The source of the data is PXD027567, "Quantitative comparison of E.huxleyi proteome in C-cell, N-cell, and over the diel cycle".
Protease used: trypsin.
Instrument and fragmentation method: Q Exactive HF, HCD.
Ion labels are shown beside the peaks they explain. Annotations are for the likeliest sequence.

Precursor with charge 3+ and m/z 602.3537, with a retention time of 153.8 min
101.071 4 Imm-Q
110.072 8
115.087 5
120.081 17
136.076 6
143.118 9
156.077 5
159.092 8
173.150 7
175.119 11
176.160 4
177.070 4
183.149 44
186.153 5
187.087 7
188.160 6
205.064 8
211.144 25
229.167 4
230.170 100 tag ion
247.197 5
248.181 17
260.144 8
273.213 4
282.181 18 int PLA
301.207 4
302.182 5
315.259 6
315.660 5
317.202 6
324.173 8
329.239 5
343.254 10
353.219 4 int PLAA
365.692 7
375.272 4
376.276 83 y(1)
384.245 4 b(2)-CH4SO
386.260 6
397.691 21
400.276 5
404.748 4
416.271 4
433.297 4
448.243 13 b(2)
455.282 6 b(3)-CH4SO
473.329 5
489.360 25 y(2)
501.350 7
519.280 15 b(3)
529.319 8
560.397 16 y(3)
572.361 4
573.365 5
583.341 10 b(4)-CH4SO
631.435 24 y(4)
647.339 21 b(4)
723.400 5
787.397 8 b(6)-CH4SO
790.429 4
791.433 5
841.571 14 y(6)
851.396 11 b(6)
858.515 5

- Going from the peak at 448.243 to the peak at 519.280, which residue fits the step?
  The peaks are 71.037 apart, matching alanine (A) with residue mass 71.037.

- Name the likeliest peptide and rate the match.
  [TMT6plex]-M[Oxidation]AAQM[Oxidation]GIPLAALK[TMT6plex] 99%